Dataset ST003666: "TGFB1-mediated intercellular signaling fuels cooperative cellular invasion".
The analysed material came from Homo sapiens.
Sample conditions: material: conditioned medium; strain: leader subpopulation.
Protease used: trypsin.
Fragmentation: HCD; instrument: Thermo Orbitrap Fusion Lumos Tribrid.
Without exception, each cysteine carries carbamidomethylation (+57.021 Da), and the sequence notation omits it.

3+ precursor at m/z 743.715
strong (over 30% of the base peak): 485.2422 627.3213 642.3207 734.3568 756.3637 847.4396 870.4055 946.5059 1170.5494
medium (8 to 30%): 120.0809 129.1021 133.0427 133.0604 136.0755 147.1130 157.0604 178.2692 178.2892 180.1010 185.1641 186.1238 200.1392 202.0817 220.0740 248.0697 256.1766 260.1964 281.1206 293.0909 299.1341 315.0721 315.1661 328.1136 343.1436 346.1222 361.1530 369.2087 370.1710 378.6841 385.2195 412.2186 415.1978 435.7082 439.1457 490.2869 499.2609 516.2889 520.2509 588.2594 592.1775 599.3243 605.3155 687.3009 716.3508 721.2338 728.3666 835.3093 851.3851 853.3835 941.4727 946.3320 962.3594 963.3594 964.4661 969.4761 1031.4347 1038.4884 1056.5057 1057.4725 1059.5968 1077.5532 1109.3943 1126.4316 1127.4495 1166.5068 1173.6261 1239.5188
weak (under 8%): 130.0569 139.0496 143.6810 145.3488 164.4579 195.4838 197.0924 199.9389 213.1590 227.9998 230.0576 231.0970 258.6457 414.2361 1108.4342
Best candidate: RVENQENVSNLVIEDTELK (0.99)
Mods: none; Formula: C93H157N27O36; Calculated mass: 2228.1285 Da; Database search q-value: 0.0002; Source protein: Adenylyl cyclase-associated protein 1 (CAP1, Q01518); Position in protein: 330-348; Species: Homo sapiens
Peak labels: 870.4055 b7, 847.4396 y7, 756.3637 b6, 946.5059 y8, 627.3213 b5, 1170.5494 b10, 734.3568 y6, 485.2422 b8++, 642.3207 b11++, 490.2869 y4, 605.3155 y5, 385.2195 b3, 969.4761 b8, 260.1964 y2, 185.1641 int LV-CO, 129.1021 y1-H2O, 315.1661 int SNL, 202.0817 int SN, 256.1766 b2, 1056.5057 b9, 346.1222 int EDT, 499.2609 b4, 378.6841 b6++, 328.1136 int EDT-H2O, 728.3666 a6, 716.3508 y6-H2O, 853.3835 b7-NH3, 1059.5968 y9, 147.1130 y1, 599.3243 a5, 435.7082 b7++, 1038.4884 b9-H2O, 120.0809 b2-NH3++, 1173.6261 y10, 370.1710 b6-NH3++, 414.2361 int VSNL, 231.0970 int TE, 213.1590 int LV